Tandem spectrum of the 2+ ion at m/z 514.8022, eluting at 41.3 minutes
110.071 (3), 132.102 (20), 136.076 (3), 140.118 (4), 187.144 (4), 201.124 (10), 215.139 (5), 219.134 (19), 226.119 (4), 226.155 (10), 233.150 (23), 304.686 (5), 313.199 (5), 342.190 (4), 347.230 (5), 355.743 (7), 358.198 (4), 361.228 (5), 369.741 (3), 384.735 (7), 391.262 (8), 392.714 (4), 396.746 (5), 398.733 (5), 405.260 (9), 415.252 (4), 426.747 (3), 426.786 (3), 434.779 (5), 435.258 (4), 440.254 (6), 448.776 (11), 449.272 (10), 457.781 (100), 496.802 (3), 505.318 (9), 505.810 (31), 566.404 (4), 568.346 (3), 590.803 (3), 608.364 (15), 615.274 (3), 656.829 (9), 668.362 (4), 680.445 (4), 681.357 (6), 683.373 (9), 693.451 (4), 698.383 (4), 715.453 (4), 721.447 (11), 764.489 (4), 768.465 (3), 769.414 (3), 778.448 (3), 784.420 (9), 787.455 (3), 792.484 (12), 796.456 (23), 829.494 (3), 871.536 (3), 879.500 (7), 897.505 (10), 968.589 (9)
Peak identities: y1 +L = 132.102, y2 +T = 233.150, b2 +KP = 226.155, b5 +KDV = 568.346, b6 +D = 683.373, b6++ = 342.190, b7 +L = 796.456, b7++ = 398.733, b8 +T = 897.505, y2-H2O = 215.139, b7-H2O = 778.448, b8-H2O = 879.500, b8-H2O++ = 440.254, a7 = 768.465, internal PKDVDL = 668.362
Interpretation: KPKDVDLTL
Estimated probability: 0.98
Mods: none
Elemental formula: C46H81N11O15
Error: -1.5 ppm
Intensity explained: 25%
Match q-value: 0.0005
Order not fixed by the main ion series: K1-P2, K3-V5

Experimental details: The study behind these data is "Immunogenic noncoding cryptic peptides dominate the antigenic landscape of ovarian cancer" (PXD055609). Taxon: Homo sapiens. Conditions of this sample: clinical group: metastatic ovarian cancer; extract: HLA class I immunopeptidome. These are peptides measured without any protease digest. Instrument: Orbitrap Eclipse; fragmentation: HCD.